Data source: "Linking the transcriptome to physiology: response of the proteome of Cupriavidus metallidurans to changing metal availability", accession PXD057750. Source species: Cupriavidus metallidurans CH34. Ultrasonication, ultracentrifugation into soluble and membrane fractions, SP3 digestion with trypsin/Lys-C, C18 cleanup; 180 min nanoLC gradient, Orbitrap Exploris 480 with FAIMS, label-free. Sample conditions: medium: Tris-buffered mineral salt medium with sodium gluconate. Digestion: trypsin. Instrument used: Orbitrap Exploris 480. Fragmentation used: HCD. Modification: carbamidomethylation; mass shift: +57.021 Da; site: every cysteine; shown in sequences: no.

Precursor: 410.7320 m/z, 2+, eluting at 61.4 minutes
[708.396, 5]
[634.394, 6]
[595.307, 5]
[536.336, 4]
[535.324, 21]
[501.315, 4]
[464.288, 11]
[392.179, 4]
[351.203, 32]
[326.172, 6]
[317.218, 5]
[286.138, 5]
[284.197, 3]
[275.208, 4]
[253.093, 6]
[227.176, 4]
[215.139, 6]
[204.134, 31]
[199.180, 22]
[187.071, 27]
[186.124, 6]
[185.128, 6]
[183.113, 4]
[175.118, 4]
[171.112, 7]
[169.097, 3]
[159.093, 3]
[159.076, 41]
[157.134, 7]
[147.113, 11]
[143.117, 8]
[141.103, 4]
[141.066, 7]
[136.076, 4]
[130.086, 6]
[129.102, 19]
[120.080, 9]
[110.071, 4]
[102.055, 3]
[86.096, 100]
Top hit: DAVAIFGK
Assignment confidence: secure, 99%
Could also be: none
Modified residues: none
Formula: C38H61N9O11
Precursor mass error: +0.5 ppm
Explained intensity: 76%
Backbone bonds with an ion: 6 of 7
From protein: Membrane fusion protein heavy metal cation tricomponent efflux ZniB(CzcB-like)(RND-HME-MFP) (zniB, Q1LCE7)
Position in protein: 189-196
Protein's organism: Cupriavidus metallidurans
Fragment assignments:
m/z 147.113: y1 +K
m/z 204.134: y2 +G
m/z 351.203: y3 +F
m/z 464.288: y4 +I
m/z 535.324: y5 +A
m/z 634.394: y6 +V
m/z 187.071: b2 +DA
m/z 286.138: b3 +V
m/z 129.102: y1-H2O
m/z 130.086: y1-NH3
m/z 186.124: y2-H2O
m/z 159.076: a2
m/z 143.117: int(AV-CO)
m/z 157.134: int(AI-CO)
m/z 171.112: int(AV)
m/z 185.128: int(AI)
m/z 284.197: int(VAI)
m/z 86.096: L/I immonium
m/z 120.080: F immonium